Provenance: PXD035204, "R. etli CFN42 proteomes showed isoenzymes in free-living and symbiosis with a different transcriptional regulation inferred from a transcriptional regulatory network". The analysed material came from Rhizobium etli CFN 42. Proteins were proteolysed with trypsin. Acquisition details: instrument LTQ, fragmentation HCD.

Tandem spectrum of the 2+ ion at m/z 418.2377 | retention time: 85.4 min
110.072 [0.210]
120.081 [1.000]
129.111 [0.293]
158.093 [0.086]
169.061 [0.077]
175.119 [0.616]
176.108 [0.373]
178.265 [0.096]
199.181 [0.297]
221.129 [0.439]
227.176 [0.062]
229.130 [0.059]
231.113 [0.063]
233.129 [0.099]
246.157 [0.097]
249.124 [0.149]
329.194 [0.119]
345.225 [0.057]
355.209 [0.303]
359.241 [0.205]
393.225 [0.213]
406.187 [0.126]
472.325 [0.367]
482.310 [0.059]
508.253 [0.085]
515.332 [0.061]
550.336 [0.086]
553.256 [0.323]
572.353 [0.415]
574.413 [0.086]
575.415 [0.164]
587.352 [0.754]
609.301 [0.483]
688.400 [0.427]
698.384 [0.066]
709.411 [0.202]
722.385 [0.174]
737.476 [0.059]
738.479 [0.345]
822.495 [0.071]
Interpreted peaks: 175.119 y_1 | 246.157 y_2 | 359.241 y_3 | 472.325 y_4 | 587.352 y_5 | 688.400 y_6 | 249.124 b_2 | 158.093 y_1-NH3 | 229.130 y_2-NH3 | 231.113 b_2-H2O | 221.129 a_2 | 199.181 int(IL-CO) | 227.176 int(IL) | 120.081 imm. F
Proposed sequence: FTDILAR - 99%
Modified residues: none; Chemical formula: C38H62N10O11; Precursor error: +1.1 ppm; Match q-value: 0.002; Source protein: Probable transcriptional regulator protein, IclR family (RHE_CH00856, Q2KBW9); Protein positions: 35-41; Measured neutral mass: 834.461 Da; Stretches of unproven order: none
Looks chimeric with: GQTFLHGGLGIR (3+, m/z 419.24): 345.225 y_3 | 515.332 y_5 | 572.353 y_6 | 709.411 y_7 | 822.495 y_8